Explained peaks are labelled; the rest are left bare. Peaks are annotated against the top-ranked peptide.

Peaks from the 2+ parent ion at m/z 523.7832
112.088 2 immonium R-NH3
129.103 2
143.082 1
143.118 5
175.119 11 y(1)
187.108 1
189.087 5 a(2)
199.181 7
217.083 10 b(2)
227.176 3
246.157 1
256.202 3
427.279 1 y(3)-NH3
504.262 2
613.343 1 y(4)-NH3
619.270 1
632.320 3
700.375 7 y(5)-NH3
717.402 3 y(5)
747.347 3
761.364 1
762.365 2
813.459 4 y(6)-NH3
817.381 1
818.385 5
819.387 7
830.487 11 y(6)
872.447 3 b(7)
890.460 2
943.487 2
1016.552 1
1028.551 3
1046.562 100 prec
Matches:
* SEISE(cam)LRR: possible, 40%
Precursor neutral mass: 1045.552 Da

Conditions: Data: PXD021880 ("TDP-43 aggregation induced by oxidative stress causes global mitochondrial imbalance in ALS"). The sample was sourced from Mus musculus. The protease here was trypsin. The measurements were made on Q Exactive HF. The software merged each recognised isotope cluster into one peak at charge 1.